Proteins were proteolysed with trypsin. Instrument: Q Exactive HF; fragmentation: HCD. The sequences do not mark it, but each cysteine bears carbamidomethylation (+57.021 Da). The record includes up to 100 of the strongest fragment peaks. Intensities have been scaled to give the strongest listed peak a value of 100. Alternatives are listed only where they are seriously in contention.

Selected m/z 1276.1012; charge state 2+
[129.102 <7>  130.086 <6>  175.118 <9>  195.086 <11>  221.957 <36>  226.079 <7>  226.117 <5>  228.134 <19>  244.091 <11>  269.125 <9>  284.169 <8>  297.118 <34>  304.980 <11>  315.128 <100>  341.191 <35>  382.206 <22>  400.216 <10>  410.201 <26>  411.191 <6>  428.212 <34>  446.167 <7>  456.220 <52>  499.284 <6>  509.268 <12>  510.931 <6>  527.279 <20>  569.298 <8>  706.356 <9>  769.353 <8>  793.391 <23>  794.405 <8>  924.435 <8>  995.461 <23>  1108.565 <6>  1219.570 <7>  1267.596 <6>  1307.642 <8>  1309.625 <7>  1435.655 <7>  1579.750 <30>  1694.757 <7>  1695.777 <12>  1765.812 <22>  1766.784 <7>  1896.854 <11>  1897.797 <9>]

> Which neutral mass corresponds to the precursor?
By the relation M = (m/z − 1.00728) × 2, M is 2550.188 Da.

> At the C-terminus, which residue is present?
K (lysine).

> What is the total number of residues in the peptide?
The peptide has 24 residues.

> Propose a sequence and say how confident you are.
ENALVQMADGSQAQLAMSHLN(deam)GHK [near certain, 99%]

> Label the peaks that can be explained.
129.10,y(1)-18
130.09,y(1)-17
195.09,GH internal
226.08,b(2)-18
228.13,VQ internal
244.09,b(2)
284.17,y(2)
297.12,b(3)-18
315.13,b(3)
341.19,y(3)
400.22,a(4)
410.20,b(4)-18
411.19,b(4)-17
428.21,b(4)
446.17,QMAD internal
456.22,y(4)
499.28,a(5)
509.27,b(5)-18
527.28,b(5)
569.30,y(5)
706.36,y(6)
769.35,b(7)-17
793.39,y(7)
924.44,y(8)
995.46,y(9)
1108.57,y(10)
1219.57,y(11)-17
1267.60,precursor-17^2
1307.64,y(12)
1579.75,y(15)
1694.76,y(16)
1765.81,y(17)
1896.85,y(18)

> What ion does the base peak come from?
m/z 315.128 is assigned as b(3), that is, the first 3 residues (ENA), charge 1+.

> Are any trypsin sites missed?
Zero.